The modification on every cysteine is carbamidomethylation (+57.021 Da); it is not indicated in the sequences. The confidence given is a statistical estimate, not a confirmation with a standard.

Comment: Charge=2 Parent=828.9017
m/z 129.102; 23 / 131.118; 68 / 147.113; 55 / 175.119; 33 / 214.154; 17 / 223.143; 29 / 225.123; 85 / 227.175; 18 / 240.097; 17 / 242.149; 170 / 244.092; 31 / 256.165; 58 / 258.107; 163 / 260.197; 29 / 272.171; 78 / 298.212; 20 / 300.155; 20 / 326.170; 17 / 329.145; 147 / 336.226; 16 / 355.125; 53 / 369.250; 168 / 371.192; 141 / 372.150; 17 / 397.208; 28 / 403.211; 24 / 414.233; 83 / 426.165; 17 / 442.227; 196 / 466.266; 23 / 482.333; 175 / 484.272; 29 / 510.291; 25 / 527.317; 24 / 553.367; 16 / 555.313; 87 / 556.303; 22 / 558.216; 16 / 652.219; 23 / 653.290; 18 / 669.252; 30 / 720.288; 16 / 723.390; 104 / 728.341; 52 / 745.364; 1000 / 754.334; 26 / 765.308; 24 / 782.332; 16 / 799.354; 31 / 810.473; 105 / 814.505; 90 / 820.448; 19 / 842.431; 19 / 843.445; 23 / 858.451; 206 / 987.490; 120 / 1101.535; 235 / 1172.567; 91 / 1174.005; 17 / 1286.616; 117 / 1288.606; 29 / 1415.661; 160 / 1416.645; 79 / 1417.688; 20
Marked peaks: [(175.119, "y1"), (272.171, "y2"), (403.211, "y3"), (745.364, "y7"), (858.451, "y8"), (987.490, "y9"), (1101.535, "y10"), (1172.567, "y11"), (1286.616, "y12"), (1415.661, "y13"), (242.149, "b2"), (371.192, "b3"), (799.354, "b7"), (728.341, "y7-NH3"), (225.123, "b2-NH3"), (653.290, "b6-NH3"), (782.332, "b7-NH3"), (214.154, "a2"), (240.097, "QE-H2O internal"), (244.092, "EN internal"), (258.107, "QE internal"), (372.150, "QEN internal")]
Rank 1: IQENANEIPTGSMPR, 99%
PTMs: none; Error: -2.9 ppm; Intensity explained: 57%; Cleavages seen: 10 of 14; From protein: DNA replication licensing factor MCM6 (MCM6, P53091); Residues: 361-375; Species: Saccharomyces cerevisiae; Neutral mass: 1655.789 Da; Order not fixed by the main ion series: I1-Q2, P9-S12

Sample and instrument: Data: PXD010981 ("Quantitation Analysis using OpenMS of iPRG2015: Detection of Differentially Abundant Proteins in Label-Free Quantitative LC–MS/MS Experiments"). The origin of the sample is Saccharomyces cerevisiae. Yeast tryptic digest (200 ng) spiked with six protein digests; reduced, iodoacetamide-alkylated, trypsin digested; 110 min C18 nanoLC gradient on Easy-nLC 1000; Q Exactive DDA top-10 HCD, profile mode. Sample details: strain: S288c (ATCC 204508); material: tryptic digest of whole cells with spiked-in protein digests; spike-in mixture: sample 1. Digested with trypsin. These are HCD spectra acquired on Q Exactive.